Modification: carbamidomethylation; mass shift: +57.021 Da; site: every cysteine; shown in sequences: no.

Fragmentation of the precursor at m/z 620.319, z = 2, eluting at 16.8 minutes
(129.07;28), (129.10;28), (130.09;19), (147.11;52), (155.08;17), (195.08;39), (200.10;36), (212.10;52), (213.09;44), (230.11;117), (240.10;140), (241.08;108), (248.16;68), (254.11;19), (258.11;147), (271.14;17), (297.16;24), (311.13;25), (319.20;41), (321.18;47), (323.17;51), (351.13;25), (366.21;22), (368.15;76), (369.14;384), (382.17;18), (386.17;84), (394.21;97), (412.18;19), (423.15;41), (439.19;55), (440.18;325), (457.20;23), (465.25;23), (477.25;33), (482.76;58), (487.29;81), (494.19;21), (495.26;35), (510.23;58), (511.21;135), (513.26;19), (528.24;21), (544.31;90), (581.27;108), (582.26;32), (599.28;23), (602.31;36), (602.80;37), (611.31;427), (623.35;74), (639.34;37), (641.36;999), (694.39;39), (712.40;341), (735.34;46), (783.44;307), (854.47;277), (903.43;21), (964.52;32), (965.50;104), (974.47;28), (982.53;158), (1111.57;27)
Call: QEQAAAPGPAATK
Estimated probability: 0.99
Formula: C52H86N16O19
Theoretical neutral mass: 1238.6255 Da
Matched intensity: 91%
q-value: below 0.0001
Source protein: Cell cycle exit and neuronal differentiation protein 1 (Cend1, Q9JKC6)
Stretches of unproven order: P9-A10
Ions assigned: y1 147.11, y2 248.16, y3 319.20, y5 487.29, y6 544.31, y7 641.36, y7++ 321.18, y8 712.40, y9 783.44, y10 854.47, y11 982.53, y12 1111.57, b2 258.11, b3 386.17, b4 457.20, b5 528.24, b6 599.28, y1-H2O 129.10, y1-NH3 130.09, y7-H2O 623.35, y8-H2O 694.39, y11-H2O 964.52, y11-NH3 965.50, y11-H2O++ 482.76, b2-H2O 240.10, b2-NH3 241.08, b3-H2O 368.15, b3-NH3 369.14, b4-H2O 439.19, b4-NH3 440.18, b5-H2O 510.23, b5-NH3 511.21, b6-H2O 581.27, b8-H2O 735.34, b10-H2O 903.43, b11-H2O 974.47, a2 230.11, parent-H2O++ 611.31, int(PG) 155.08, int(QA) 200.10, int(QAA) 271.14, int(AAPG) 297.16, int(APGP) 323.17, int(PGPAA) 394.21, int(PGPAAT) 495.26

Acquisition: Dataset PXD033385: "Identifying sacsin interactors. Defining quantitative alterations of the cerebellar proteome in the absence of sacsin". The study covers Homo sapiens and Mus musculus. Experimental condition: strain: C57BL/6; material: cerebellum; genotype: Sacs knockout; extract: whole tissue lysate (8 M urea); method: Orbitrap Exploris 480. Enzyme: trypsin. These are HCD spectra.